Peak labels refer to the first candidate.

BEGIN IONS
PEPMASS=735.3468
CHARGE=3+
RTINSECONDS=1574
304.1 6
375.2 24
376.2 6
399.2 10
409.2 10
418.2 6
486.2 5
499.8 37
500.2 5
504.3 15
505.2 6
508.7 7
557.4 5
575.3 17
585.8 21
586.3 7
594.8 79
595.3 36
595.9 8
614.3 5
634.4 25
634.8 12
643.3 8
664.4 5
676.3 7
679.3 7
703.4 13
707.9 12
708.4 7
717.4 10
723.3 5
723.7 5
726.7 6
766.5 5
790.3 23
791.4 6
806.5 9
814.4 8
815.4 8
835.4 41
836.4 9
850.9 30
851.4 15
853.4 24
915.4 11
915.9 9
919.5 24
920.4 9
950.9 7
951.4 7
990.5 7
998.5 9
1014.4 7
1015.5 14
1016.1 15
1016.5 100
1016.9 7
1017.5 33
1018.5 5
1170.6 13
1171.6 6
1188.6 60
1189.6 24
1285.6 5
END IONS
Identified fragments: 304.1 = y2; 375.2 = y3; 486.2 = y4-H2O; 504.3 = y4; 505.2 = y4 M+1; 575.3 = y5; 585.8 = y11-H2O²⁺; 594.8 = y11²⁺; 634.4 = b10-H2O²⁺; 643.3 = b10²⁺; 676.3 = y12²⁺; 679.3 = b4; 703.4 = y6; 707.9 = b11²⁺; 766.5 = b5; 790.3 = y7; 791.4 = y7 M+1; 806.5 = b13-H2O²⁺; 815.4 = b13²⁺; 835.4 = b6-H2O; 836.4 = b6-H2O M+1; 850.9 = b14²⁺; 853.4 = b6; 915.4 = b15²⁺ or y17²⁺; 919.5 = y8; 920.4 = y8 M+1; 950.9 = b16²⁺; 990.5 = y9; 998.5 = b7-H2O; 1015.5 = b17²⁺; 1016.5 = b7; 1170.6 = y11-H2O; 1188.6 = y11; 1189.6 = y11 M+1; 1285.6 = b10
Leading candidate: [TMTpro]-ASSESSYPTAESQAEAER
ID confidence: 0.99
PTMs: a TMTpro tag on the N-terminus
Formula: C84[13C]7H143N23[15N]2O38
Calculated monoisotopic mass: 2203.0201 Da
Intensity explained: 69%
Bonds covered: 13 of 17
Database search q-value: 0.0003
Protein match: mRNA export factor GLE1 (GLE1, Q53GS7)
Species: Homo sapiens
Observed mass: 2203.019 Da
Order not shown by the fragments: A1-E4, P8-T9

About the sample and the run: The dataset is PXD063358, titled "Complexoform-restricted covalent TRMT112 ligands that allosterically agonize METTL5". The sample material stems from Homo sapiens. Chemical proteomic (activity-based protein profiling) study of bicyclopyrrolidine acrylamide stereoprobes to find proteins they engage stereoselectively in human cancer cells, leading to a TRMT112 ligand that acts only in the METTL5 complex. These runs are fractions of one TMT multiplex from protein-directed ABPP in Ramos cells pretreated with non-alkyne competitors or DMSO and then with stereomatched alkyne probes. Recorded for this sample: strain: Ramos; material: cells; extract: streptavidin enrichment of probe-labelled proteins (protein-directed ABPP); method: TMT multiplex, MS3, Orbitrap; multiplexed conditions: DMSO or competitors FWG-1A, FWG-1B, FWG-2A, FWG-2B (50 µM, 3 h) followed by alkyne probes FWG-3A, FWG-3B, FWG-4A, FWG-4B (10 µM, 1 h); fraction: 03. The digestion used trypsin. Dissociation method: CID. Expect fragment mass errors of up to 0.5 m/z.